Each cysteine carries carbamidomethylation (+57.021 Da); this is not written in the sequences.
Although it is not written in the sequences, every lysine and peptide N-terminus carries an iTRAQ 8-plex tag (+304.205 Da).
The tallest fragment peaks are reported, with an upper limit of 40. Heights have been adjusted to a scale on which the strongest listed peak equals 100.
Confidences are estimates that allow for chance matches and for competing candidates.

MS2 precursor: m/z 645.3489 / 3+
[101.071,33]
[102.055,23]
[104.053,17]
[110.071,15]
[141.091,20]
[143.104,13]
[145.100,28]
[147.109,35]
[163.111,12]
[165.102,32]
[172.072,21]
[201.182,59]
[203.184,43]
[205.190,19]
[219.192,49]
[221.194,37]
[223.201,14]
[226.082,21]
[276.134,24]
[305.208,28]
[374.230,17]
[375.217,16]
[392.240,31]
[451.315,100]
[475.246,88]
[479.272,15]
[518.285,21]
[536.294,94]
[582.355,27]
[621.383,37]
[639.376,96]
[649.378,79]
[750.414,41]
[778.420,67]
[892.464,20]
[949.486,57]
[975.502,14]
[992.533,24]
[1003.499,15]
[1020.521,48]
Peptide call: SSGIENGAFQGMK (very high)
PTMs: only the fixed ones | Molecular formula: C69[13C]14H136N22[15N]2O26S | Precursor error: +3.1 ppm | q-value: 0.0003 | Precursor neutral mass: 1933.025 Da | Stretches of unproven order: F9-Q10
Fragment matches: 101.07 (immonium Q) | 102.06 (immonium E) | 104.05 (immonium M) | 172.07 (internal-NG) | 276.13 (internal-FQ) | 305.21 (tag ion) | 392.24 (b1) | 451.32 (y1) | 479.27 (b2) | 518.29 (b3-18) | 536.29 (b3) | 582.36 (y2) | 621.38 (a4) | 639.38 (y3) | 649.38 (b4) | 750.41 (y4-17) | 778.42 (b5) | 892.46 (b6) | 949.49 (b7) | 1003.50 (b8-17) | 1020.52 (b8)

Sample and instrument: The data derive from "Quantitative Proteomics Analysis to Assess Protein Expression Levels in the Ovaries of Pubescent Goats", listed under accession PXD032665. Sample species: Capra hircus. Recorded for this sample: strain: Anhui white goat; material: ovary; itraq mix: prepubertal and pubertal ovaries. The protease here was trypsin. Data acquired on Q Exactive HF.